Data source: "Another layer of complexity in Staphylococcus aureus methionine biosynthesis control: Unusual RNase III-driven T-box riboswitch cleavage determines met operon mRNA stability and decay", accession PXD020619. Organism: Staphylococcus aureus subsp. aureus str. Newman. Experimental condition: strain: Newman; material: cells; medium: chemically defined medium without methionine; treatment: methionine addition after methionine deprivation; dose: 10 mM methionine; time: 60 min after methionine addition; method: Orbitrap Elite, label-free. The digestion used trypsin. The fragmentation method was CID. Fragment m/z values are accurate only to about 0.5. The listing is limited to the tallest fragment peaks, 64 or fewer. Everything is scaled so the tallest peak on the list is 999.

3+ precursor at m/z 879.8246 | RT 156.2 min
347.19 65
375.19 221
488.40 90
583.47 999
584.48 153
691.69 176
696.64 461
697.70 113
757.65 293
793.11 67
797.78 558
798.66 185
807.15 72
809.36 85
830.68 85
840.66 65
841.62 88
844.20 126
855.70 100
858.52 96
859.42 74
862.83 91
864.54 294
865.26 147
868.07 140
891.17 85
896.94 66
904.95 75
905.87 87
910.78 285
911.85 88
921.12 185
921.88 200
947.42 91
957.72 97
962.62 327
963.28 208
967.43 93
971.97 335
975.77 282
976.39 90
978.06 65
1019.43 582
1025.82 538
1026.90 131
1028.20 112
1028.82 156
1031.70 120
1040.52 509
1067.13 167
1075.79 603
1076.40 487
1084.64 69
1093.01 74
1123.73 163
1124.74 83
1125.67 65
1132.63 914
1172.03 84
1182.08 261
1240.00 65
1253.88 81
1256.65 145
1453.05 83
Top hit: C[Carbamidomethyl]DVIAEGIVEAVKEVDLTLPLVVR 99%
PTMs: carbamidomethylation on C1
Chemical formula: C117H201N29O37S
Intensity explained: 73%
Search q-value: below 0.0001
Organism: Staphylococcus aureus
Precursor neutral mass: 2636.452 Da
Order not fixed by the main ion series: C1-D2, E10-V12, P20-R24
Peaks accounted for: 583.47 = y(5), 1132.63 = y(21)^2, 1075.79 = y(20)^2, 1019.43 = b(19)-H2O^2, 797.78 = y(7), 1025.82 = y(9), 1040.52 = y(19)^2, 696.64 = y(6), 971.97 = b(18)^2, 962.62 = b(18)-H2O^2, 864.54 = b(16)^2, 757.65 = b(14)^2, 910.78 = y(8), 975.77 = y(18)^2, 1182.08 = y(22)^2, 375.19 = b(3), 921.12 = b(17)^2, 798.66 = y(7) iso1, 691.69 = y(12)^2, 584.48 = y(5) iso1, 1256.65 = b(12), 1026.90 = y(9) iso1, 697.70 = y(6) iso1, 1028.20 = b(19)^2, 855.70 = b(16)-H2O^2, 957.72 = b(9), 858.52 = b(8), 947.42 = y(17)^2, 488.40 = b(4), 911.85 = y(8) iso1, 1253.88 = y(11), 807.15 = b(15)^2, 347.19 = a(3), 840.66 = b(8)-H2O